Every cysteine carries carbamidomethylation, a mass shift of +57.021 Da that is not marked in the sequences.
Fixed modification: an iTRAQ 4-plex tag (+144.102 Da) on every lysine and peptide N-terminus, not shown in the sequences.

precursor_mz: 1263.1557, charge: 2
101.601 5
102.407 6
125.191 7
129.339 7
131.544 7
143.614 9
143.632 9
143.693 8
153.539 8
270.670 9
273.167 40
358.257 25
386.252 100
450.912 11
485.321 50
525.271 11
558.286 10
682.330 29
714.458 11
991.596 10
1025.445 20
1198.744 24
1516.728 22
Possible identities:
1) GAIVPAQEVPPPTVPMDYSWAR - probable
Elemental formula: C113[13C]3H177N28[15N]O32S
Cleavages seen: 6 of 21
Protein: ATP-citrate synthase (Acly, Q91V92)
Species: Mus musculus
Peak labels:
* 386.252 = b3
* 485.321 = b4
* 273.167 = b2
* 682.330 = y5
* 358.257 = a3
* 1516.728 = y13
* 1025.445 = y8

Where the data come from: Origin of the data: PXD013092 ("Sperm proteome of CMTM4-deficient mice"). The sample comes from Mus musculus. Proteolysis was carried out with trypsin. Spectrometer: Q Exactive.